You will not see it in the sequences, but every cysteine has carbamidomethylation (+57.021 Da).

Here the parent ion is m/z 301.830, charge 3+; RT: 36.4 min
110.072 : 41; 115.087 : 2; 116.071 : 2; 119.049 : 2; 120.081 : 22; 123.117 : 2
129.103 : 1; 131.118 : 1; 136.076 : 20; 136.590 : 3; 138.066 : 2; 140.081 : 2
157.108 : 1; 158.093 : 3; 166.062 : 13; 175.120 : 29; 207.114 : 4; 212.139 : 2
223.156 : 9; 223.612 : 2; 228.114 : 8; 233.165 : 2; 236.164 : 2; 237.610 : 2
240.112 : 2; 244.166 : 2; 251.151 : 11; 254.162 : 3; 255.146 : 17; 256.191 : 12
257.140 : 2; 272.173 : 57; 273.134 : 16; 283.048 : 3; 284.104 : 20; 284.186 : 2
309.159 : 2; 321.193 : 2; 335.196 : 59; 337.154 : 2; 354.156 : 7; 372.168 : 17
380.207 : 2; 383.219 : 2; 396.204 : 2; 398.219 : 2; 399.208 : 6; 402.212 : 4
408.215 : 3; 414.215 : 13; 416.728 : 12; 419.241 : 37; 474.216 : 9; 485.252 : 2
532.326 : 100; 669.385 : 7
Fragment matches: [(532.326, "y4"), (335.196, "y5^2"), (272.173, "y2"), (110.072, "immonium H"), (419.241, "y3"), (175.120, "y1"), (120.081, "immonium F"), (136.076, "immonium Y"), (372.168, "b3"), (255.146, "y2-17"), (414.215, "internal YHL"), (416.728, "y6^2"), (251.151, "internal HL"), (223.156, "internal HL-28"), (354.156, "b3-18"), (669.385, "y5"), (402.212, "y3-17"), (207.114, "a2"), (158.093, "y1-17"), (408.215, "y6-17^2"), (254.162, "y2-18"), (136.590, "y2^2"), (398.219, "internal HLF"), (485.252, "b4"), (157.108, "y1-18")]
ID: AYHLFPR (90%)
Source protein: ATP-dependent RNA helicase DHX30 (DHX30, Q7L2E3)
Species: Homo sapiens
Neutral mass: 902.468 Da
Residues whose order the peaks leave open: none

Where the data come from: The sample was taken from Homo sapiens. Fragmentation | HCD.